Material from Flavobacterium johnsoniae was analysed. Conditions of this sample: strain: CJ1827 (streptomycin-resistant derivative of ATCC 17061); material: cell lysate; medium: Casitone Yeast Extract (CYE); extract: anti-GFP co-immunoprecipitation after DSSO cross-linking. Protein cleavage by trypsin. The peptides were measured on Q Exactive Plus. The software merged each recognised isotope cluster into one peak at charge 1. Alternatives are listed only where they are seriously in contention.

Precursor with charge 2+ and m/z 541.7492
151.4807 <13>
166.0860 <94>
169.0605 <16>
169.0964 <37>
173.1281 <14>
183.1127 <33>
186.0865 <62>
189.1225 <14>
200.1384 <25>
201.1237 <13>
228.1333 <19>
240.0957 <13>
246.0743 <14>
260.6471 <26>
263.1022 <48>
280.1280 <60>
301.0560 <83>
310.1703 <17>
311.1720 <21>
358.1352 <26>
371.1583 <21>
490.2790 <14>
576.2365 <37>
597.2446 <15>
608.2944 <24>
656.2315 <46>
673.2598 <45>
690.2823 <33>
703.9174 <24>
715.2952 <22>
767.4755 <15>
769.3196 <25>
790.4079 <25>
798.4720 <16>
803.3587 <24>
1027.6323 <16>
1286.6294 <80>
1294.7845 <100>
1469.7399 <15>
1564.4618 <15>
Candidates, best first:
1) ANFNENINF (0.99)
Precursor error: +0.9 ppm
Cleavages seen: 5 of 8
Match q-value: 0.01
Protein match: PKD domain containing protein (Fjoh_1123, A5FKW5)
Position in protein: 1081-1089
Taxon: Flavobacterium johnsoniae
Measured neutral mass: 1081.484 Da
Order not fixed by the main ion series: A1-N2, F3-E5
Identified fragments: 166.09 (y1), 280.13 (y2), 186.09 (b2), 576.24 (b5), 690.28 (b6), 803.36 (b7), 263.10 (y2-NH3), 169.06 (b2-NH3), 673.26 (b6-NH3), 358.14 (internal NEN)